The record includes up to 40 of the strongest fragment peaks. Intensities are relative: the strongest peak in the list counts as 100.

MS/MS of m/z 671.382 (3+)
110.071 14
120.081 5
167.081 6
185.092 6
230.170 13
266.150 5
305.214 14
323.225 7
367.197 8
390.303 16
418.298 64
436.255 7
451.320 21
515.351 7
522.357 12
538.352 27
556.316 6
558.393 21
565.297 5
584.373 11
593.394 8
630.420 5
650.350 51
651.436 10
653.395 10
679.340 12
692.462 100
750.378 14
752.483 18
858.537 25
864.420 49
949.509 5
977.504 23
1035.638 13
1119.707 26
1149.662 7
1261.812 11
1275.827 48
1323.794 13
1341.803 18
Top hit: [+304.2071]-MENANIPSVTLSK[+304.2071]
Conf.: confident
Alternative assignments: none close
PTMs: a TMTpro tag on the N-terminus and a TMTpro tag on K13
Formula: C75[13C]14H152N18[15N]4O27S
Calculated mass: 2011.1269 Da
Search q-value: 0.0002
Taxon: Rattus norvegicus
Fragment matches:
y1: 451.320
y2: 538.352
y3: 651.436
y4: 752.483
y7: 1035.638
b1: 436.255
b2: 565.297
b3: 679.340
b4: 750.378
b5: 864.420
b6: 977.504
a6: 949.509
tag ion: 305.214

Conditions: The origin of the sample is Rattus norvegicus. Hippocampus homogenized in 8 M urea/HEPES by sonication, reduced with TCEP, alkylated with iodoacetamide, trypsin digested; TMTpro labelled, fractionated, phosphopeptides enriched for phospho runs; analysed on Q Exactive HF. Sample details: material: hippocampus; time: young adult (8 weeks old at start); tmt mix: ethanol gavage and water gavage rats; fraction: 8. Protein digestion was performed with trypsin. Recorded on Q Exactive HF.